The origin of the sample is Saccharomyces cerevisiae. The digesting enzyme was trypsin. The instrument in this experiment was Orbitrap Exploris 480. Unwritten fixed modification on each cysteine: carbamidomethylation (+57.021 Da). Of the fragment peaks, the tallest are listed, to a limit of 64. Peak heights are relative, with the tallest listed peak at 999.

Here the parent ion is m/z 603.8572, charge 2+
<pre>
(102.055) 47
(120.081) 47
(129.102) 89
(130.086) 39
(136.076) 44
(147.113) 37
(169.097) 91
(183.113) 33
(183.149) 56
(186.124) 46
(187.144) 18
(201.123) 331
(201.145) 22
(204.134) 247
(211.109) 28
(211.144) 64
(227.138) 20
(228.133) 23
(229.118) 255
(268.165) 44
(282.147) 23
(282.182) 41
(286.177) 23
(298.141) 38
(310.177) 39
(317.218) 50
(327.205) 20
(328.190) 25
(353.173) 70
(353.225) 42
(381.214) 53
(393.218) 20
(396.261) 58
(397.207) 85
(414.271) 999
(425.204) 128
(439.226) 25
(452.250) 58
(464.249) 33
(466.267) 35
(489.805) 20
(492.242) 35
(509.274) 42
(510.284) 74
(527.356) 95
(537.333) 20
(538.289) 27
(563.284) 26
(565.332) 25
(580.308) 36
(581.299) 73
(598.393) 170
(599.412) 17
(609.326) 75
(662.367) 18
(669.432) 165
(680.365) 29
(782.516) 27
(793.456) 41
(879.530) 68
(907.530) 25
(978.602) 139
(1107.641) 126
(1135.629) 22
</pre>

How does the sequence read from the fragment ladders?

Precursor neutral mass is 1205.700 Da (m/z 603.8572, charge state 2+).

y ions read from the C-terminal end; the starting point is water plus a proton (19.018):
y1 147.113: +128.095 = K
y2 204.134: +57.021 = G
y3 317.218: +113.084 = L/I
y4 414.271: +97.053 = P
y5 527.356: +113.085 = L/I
y6 598.393: +71.037 = A
y7 669.432: +71.039 = A
y8 782.516: +113.084 = L/I
y9 879.530: +97.014 = N(-17.03)
y10 978.602: +99.072 = V
y11 1107.641: +129.039 = E
Gap from the last y ion to MH+: 99.07 = V

b ladder, starting at 1.007 for a proton, read from the N-terminus:
b2 229.118: +228.111 = tentatively D + L/I, or E + V, or M + P, order unknown
b3 328.190: +99.072 = V
b4 425.204: +97.014 = N(-17.03)
b5 538.289: +113.085 = L/I
b6 609.326: +71.037 = A
b7 680.365: +71.039 = A
b8 793.456: +113.091 = L/I

The matched sequence, VEVN(-nh3)LAAIPLGK, has a theoretical mass of 1205.702 Da. Telling L from I takes more than these masses.

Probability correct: 90%
Explained peaks: Imm-E = 102.055, y(1)-H2O = 129.102, y(1)-NH3 = 130.086, y(1) = 147.113, IP-CO internal = 183.149, y(2)-H2O = 186.124, a(2) = 201.123, y(2) = 204.134, b(2)-H2O = 211.109, IP internal = 211.144, b(2) = 229.118, PLG internal = 268.165, N(-nh3)LA internal = 282.147, AIP internal = 282.182, b(3)-H2O = 310.177, y(3) = 317.218, b(3) = 328.190, VN(-nh3)LA internal = 381.214, y(4)-H2O = 396.261, a(4) = 397.207, y(4) = 414.271, b(4) = 425.204, y(10)^2 = 489.805, y(5) = 527.356, b(5) = 538.289, y(6) = 598.393, b(6) = 609.326, y(7) = 669.432, b(7) = 680.365, y(8) = 782.516, b(8) = 793.456, y(9) = 879.530, y(10) = 978.602, y(11) = 1107.641